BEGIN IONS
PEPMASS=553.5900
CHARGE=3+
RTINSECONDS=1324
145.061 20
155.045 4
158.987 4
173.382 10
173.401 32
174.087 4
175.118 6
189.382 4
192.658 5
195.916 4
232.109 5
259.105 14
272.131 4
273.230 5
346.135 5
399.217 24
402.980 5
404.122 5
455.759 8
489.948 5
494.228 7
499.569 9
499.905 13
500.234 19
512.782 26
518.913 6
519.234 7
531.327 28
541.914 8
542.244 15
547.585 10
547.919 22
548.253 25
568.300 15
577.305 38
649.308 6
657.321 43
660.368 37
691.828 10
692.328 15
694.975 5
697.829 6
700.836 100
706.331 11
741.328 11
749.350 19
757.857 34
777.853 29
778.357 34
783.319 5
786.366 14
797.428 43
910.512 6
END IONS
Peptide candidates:
1. SGNSC[Carbamidomethyl]ENIHEGSVIR, 99%
PTMs: carbamidomethylation on C5 | Monoisotopic mass: 1657.7478 Da | Mass error: +0.2 ppm | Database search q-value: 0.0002 | From protein: Uncharacterized protein (FEAC_25880, A0A0D8FQY1) | Species: Ferrimicrobium acidiphilum
Peak identities: [(145.061, "b2"), (175.118, "y1"), (259.105, "b3"), (346.135, "b4"), (399.217, "y7(2+)"), (404.122, "internal-C[Carbamidomethyl]EN"), (455.759, "y8(2+)"), (512.782, "y9(2+)"), (531.327, "y5"), (547.585, "p-H2O(3+)"), (547.919, "p-NH3(3+)"), (548.253, "p-NH3(3+) M+1"), (568.300, "y10-H2O(2+)"), (577.305, "y10(2+)"), (657.321, "y11(2+)"), (660.368, "y6"), (691.828, "y12-H2O(2+)"), (692.328, "y12-NH3(2+)"), (700.836, "y12(2+)"), (749.350, "y13-NH3(2+)"), (757.857, "y13(2+)"), (777.853, "y14-NH3(2+)"), (778.357, "y14-NH3(2+) M+1"), (786.366, "y14(2+)"), (797.428, "y7"), (910.512, "y8")]

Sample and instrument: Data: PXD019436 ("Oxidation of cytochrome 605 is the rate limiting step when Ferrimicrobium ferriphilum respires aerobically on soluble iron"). The sample was obtained from Ferrimicrobium acidiphilum DSM 19497. Conditions of this sample: run type: fraction series; strain: DSM 19497; material: cells; fraction: basic reverse phase fraction 03. Enzyme used for proteolysis: trypsin. Instrument: Orbitrap Fusion, HCD.